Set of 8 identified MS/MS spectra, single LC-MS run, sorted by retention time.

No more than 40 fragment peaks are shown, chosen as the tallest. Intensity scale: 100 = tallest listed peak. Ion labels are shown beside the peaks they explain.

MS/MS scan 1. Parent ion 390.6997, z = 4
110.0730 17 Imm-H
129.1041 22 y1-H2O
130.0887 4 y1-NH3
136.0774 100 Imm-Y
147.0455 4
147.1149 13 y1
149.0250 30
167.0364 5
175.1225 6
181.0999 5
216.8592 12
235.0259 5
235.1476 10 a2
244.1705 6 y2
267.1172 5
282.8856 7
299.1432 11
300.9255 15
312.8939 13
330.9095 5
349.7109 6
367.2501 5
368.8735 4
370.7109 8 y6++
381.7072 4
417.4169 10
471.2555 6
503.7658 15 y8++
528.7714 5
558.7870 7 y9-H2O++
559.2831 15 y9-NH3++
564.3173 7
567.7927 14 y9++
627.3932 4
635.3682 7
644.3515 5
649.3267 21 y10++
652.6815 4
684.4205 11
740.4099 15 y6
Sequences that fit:
1) VYYQEHPERNPK | 90%
Cleavages seen: 6 of 11
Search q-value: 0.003
Neutral mass: 1558.770 Da

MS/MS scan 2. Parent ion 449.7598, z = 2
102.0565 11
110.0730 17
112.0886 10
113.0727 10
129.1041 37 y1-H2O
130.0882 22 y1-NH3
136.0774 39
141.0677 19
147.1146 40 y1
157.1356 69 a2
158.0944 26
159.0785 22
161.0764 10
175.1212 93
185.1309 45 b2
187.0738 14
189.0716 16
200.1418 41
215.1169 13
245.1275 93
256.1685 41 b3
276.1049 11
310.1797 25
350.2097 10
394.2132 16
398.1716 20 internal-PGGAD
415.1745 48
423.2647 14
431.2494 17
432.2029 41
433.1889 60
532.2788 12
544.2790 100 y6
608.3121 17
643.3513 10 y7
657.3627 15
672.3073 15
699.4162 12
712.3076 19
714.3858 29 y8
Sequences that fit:
1) AIAVPGGADK | 90%
Cleavages seen: 4 of 9
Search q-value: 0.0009
Neutral mass: 897.505 Da

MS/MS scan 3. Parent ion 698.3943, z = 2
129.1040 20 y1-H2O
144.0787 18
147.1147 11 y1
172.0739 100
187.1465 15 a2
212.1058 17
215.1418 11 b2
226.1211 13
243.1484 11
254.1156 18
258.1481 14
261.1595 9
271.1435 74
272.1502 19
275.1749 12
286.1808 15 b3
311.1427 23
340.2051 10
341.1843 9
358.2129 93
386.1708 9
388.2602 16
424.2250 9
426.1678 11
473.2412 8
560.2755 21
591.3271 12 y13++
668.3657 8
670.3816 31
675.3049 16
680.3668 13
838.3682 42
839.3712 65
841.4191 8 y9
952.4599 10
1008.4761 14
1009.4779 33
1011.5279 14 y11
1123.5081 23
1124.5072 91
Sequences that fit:
1) TIAVGLTHGADAAAK | 90%
Cleavages seen: 5 of 14
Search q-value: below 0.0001
Neutral mass: 1394.774 Da
Further peaks fit a co-eluting peptide: NGVDGIYDSDPNK, 2+, precursor 697.33. Ions: 172.0739 [b2], 261.1595 [y2], 271.1435 [b3], 358.2129 [y3], 386.1708 [b4], 473.2412 [y4], 560.2755 [y5], 675.3049 [y6], 838.3682 [y7], 1008.4761 [y9], 1123.5081 [y10]

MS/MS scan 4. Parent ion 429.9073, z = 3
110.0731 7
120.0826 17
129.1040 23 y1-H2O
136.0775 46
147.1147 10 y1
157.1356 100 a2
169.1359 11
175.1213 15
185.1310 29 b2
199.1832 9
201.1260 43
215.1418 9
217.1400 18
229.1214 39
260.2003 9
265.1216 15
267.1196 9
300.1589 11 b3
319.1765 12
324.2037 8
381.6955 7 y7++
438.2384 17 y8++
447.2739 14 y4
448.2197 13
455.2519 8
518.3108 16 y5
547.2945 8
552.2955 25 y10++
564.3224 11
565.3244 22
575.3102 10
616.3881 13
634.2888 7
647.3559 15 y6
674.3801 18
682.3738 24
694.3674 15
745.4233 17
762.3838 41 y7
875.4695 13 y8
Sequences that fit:
1) AIDLIDEAGSRK | 99%
Cleavages seen: 8 of 11
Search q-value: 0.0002
Neutral mass: 1286.700 Da

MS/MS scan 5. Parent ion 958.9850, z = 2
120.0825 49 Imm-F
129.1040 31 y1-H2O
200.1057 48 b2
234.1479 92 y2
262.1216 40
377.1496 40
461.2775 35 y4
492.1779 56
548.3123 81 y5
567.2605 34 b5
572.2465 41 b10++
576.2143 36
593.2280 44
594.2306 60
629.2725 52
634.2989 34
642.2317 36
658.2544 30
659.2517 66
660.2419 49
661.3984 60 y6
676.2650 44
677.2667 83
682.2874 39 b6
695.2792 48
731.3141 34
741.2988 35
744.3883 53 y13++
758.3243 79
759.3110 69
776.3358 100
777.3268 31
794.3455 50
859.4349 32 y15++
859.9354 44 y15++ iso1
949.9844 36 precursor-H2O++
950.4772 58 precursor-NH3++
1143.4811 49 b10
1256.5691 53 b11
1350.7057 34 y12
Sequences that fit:
1) AQTEHDEANFILSNISK | 99%
Cleavages seen: 9 of 16
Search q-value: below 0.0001
Taxon: Leuconostoc gelidum
Neutral mass: 1915.955 Da

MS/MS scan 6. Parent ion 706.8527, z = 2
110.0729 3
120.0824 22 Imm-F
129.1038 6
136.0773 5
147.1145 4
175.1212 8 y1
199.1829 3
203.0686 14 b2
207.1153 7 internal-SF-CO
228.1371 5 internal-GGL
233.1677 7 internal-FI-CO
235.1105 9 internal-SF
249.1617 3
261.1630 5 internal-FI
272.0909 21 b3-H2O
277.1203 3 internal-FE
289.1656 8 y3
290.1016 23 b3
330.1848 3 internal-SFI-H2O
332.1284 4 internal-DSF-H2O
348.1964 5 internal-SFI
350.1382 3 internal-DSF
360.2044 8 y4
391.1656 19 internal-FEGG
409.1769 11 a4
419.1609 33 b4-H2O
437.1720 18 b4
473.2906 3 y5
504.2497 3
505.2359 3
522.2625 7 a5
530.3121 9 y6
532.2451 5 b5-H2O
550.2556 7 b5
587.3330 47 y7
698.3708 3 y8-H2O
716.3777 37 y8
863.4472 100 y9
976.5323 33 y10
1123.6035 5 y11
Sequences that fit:
1) SDSFIFEGGLAGGR | 99%
Cleavages seen: 11 of 13
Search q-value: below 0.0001
Taxon: Leuconostoc gelidum
Neutral mass: 1411.691 Da

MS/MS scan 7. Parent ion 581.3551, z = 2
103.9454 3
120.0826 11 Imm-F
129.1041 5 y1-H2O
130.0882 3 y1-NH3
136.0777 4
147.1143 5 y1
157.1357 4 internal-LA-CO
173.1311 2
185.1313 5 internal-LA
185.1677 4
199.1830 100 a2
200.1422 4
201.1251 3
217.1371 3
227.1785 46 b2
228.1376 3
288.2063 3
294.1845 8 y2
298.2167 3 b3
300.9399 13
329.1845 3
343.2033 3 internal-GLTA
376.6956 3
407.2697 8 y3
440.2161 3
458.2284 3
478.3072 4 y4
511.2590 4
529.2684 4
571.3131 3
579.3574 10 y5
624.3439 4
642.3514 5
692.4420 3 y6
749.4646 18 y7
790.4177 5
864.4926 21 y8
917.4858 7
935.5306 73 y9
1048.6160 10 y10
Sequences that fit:
1) LLADGLTALFK | 99%
Cleavages seen: 10 of 10
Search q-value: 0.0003
Taxon: Leuconostoc gelidum
Neutral mass: 1160.696 Da

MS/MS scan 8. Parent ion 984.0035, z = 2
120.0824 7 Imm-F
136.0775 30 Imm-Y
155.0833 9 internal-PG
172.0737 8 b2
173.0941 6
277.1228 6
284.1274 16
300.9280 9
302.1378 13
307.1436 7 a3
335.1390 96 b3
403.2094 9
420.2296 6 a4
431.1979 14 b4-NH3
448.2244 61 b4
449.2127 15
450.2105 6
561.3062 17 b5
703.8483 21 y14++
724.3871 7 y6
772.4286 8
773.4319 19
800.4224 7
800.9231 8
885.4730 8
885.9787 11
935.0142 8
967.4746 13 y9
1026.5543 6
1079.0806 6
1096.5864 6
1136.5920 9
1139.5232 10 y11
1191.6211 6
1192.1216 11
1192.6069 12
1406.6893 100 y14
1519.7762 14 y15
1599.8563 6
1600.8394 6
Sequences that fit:
1) NGYIIPGLGDAGDRLFGTM | 90%
Cleavages seen: 7 of 18
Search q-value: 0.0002
Neutral mass: 1965.992 Da

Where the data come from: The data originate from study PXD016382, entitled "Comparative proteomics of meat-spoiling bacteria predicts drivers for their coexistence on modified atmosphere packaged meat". The sample: material: bacterial cells; medium: meat simulation medium; time: exponential growth phase. Cleaved with trypsin. Acquired on Q Exactive HF-X with HCD.